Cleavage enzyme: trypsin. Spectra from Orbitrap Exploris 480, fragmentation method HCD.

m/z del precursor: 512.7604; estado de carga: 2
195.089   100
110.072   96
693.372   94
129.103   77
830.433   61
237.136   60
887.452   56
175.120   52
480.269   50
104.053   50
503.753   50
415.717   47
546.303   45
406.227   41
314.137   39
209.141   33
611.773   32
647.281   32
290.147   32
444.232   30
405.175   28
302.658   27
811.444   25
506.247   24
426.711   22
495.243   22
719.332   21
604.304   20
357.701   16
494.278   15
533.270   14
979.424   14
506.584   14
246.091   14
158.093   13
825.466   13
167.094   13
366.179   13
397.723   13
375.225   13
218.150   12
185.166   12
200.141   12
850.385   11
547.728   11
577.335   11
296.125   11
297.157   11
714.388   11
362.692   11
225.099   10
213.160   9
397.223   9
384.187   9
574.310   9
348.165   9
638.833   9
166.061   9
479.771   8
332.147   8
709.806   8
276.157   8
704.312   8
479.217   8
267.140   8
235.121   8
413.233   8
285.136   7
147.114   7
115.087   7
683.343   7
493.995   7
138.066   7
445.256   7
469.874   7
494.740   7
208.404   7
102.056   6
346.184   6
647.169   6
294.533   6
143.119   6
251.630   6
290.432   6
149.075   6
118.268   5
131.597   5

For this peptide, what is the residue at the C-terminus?
Residue: arginine (R).

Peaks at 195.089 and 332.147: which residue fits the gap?
Observed difference: 137.058. Matching residue: histidine (H). Residue mass: 137.059.

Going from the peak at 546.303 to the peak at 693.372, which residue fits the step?
The match is phenylalanine (F): gap 147.069, residue mass 147.068.

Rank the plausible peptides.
{"HGHFTVNGR": "99%"}

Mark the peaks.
{"175.120": "y1 +R", "346.184": "y3 +NG", "445.256": "y4 +V", "546.303": "y5 +T", "693.372": "y6 +F", "830.433": "y7 +H", "415.717": "y7(2+)", "887.452": "y8 +G", "444.232": "y8(2+)", "195.089": "b2 +HG", "332.147": "b3 +H", "479.217": "b4 +F", "158.093": "y1-NH3", "314.137": "b3-H2O", "167.094": "a2", "503.753": "precursor-H2O(2+)", "285.136": "internal-HF", "110.072": "immonium H"}
Likely interfering peptide: MNAKDEMDAKDDR (3+, m/z 513.56): b2 246.091, y2 290.147, y3 405.175, y4 533.270, y5 604.304, y6 719.332, y8 979.424